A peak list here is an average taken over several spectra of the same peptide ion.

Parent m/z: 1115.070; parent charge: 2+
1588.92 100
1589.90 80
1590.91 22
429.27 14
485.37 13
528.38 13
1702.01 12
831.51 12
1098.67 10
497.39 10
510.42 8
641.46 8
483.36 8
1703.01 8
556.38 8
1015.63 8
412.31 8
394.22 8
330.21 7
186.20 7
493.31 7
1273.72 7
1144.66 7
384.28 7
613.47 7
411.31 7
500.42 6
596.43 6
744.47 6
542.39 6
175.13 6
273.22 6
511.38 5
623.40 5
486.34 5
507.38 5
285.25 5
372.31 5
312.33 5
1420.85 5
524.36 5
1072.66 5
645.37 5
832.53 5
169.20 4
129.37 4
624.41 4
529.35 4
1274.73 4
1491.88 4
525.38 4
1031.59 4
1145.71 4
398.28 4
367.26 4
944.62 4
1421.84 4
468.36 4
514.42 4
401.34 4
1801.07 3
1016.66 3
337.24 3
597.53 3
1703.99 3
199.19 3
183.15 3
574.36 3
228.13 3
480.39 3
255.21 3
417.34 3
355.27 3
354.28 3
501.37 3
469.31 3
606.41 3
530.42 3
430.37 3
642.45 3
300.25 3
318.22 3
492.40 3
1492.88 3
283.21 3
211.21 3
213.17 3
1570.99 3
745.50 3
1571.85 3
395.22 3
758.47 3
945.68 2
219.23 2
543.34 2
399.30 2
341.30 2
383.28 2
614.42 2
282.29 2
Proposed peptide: VGSGQVIPAFEEAISGMAPGGVR
ID confidence: 99%
Modified residues: none | Theoretical neutral mass: 2228.1260 Da | Matched intensity: 62% | Order not shown by the fragments: V1-Q5, G16-M17, P19-V22
Ion assignments:
y16 1588.92
y16+i 1589.90
b5 429.27
y5 485.37
b6 528.38
y17 1702.01
y9 831.51
b6-H2O 510.42
b7 641.46
y17+i 1703.01
y6 556.38
y11 1015.63
b5-NH3 412.31
y13 1273.72
y12 1144.66
a7 613.47
b5-H2O 411.31
a6 500.42
y8 744.47
y1 175.13
a4 273.22
b7-H2O 623.40
y5+i 486.34
y14 1420.85
y9+i 832.53
b6+i 529.35
y13+i 1274.73
y15 1491.88
y12+i 1145.71
y10 944.62
y14+i 1421.84
y5-NH3 468.36
a5 401.34
y18 1801.07
y11+i 1016.66
b5+i 430.37
b7+i 642.45
y15+i 1492.88
b4-H2O 283.21
y8+i 745.50
y10+i 945.68

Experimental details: The biological source of the sample is Zea mays. MS2 fragmentation method: HCD. Fragment masses are of low resolution, good to about 0.5 m/z.